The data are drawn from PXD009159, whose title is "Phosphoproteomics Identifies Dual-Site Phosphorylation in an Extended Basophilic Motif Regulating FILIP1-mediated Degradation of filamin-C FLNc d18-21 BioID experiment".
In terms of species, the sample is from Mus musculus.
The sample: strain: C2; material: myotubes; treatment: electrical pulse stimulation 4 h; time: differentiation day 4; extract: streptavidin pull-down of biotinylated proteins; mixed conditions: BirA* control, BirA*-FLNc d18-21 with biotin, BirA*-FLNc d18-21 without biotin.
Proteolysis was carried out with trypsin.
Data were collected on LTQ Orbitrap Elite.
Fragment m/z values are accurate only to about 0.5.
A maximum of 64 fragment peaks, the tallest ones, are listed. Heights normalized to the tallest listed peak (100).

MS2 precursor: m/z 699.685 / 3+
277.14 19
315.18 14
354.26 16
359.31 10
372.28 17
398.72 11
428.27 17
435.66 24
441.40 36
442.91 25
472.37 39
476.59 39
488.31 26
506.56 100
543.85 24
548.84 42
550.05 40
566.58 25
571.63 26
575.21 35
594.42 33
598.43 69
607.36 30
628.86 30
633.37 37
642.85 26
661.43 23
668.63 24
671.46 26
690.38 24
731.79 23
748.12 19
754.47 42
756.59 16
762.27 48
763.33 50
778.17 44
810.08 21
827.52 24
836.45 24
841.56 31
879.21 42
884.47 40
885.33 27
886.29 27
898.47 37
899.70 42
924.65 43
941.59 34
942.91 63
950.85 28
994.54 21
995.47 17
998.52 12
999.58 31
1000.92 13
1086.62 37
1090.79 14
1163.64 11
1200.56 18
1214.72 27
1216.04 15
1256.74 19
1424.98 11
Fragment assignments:
442.91: y8^2
488.31: y4
506.56: b9^2
543.85: y10^2
575.21: y5
598.43: b11-H2O^2
607.36: b11^2
628.86: y12^2
762.27: b14^2
841.56: b7
884.47: y8
885.33: y8+i
898.47: b8
994.54: b9-NH3
995.47: b9-NH3+i
999.58: y9
1086.62: y10
1256.74: y12
Candidates, best first:
* IHAENLYGISDPLVSDSMK(+8) (0.90)
Formula: C85[13C]6H145N21[15N]2O31S
Bond coverage: 7 of 18
Organism: Mus musculus
Neutral mass: 2096.033 Da
Order not fixed by the main ion series: I1-Y7, P12-V14, D16-K19